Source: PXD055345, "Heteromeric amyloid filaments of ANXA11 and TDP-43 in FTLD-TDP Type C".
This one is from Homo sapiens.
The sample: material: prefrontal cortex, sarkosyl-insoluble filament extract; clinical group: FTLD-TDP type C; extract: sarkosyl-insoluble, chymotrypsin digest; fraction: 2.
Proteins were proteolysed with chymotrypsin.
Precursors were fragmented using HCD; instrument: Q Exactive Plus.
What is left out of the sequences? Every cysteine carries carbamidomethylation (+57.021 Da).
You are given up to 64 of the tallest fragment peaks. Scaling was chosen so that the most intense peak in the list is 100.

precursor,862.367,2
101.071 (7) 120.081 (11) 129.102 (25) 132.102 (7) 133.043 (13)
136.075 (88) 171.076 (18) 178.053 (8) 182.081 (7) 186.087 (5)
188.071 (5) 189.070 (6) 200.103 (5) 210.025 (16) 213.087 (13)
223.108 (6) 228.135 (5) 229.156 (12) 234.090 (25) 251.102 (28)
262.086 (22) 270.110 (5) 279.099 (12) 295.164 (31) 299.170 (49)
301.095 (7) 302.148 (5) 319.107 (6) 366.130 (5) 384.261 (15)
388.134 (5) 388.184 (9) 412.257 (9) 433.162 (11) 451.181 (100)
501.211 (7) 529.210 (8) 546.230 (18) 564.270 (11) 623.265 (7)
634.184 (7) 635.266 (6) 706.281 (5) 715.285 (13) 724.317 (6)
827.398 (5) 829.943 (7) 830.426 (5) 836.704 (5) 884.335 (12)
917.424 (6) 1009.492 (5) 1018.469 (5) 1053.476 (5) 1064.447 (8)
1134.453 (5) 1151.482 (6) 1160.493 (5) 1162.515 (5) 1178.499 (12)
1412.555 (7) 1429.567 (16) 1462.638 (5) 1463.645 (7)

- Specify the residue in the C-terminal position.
  Leucine or isoleucine (L/I).

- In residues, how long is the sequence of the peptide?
  It has 14 residues.

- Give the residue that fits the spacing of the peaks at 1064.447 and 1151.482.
  That is a gap of 87.035, so it matches serine (S) (residue mass 87.032).

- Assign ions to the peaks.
  imm Y = 136.08, y2 = 295.16, a2 = 234.09, b2 = 262.09, b5 = 546.23, b12 = 1429.57, a1 = 133.04, b12++ = 715.29, y9 = 1178.50, b5-NH3 = 529.21, b9 = 1064.45, y1 = 132.10, b12-NH3 = 1412.56, b3-H2O = 301.10, y12 isotope = 1463.65, y7 = 917.42, b10 = 1151.48, b3 = 319.11, y12 = 1462.64, b12-H2O++ = 706.28, y9-H2O = 1160.49, y8 = 1018.47, int. SYD = 366.13, b10-NH3 = 1134.45

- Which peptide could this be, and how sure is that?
  CTGNLCTKESYDYL
Match confidence: 0.99

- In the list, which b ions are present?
  b2, b3, b5, b9, b10 and b12.

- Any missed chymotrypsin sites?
  3, located after L5, Y11 and Y13.

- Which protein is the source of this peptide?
  Vacuolar protein sorting-associated protein 29 (VPS29, Q9UBQ0), residues 36 to 49.